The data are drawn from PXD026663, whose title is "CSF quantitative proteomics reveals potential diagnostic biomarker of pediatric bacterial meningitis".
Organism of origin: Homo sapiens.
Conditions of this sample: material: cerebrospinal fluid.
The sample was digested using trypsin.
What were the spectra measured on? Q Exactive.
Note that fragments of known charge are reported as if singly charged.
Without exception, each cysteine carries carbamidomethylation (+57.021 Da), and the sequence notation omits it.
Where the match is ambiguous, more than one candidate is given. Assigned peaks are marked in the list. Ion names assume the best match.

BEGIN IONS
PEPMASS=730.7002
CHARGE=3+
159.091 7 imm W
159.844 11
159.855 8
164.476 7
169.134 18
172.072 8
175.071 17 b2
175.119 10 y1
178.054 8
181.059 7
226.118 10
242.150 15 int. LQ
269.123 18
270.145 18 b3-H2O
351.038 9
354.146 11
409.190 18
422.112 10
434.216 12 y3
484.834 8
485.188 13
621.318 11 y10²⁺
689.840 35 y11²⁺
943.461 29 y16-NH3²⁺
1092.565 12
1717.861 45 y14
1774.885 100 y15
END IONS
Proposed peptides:
1) SSLQGPELHGWRPPVDCVR, probability 90%
Modifications: only the fixed ones
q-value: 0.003
Taxon: Homo sapiens
Neutral mass: 2189.079 Da
Stretches of unproven order: L3-Q4, P6-L8, G10-D16, C17-V18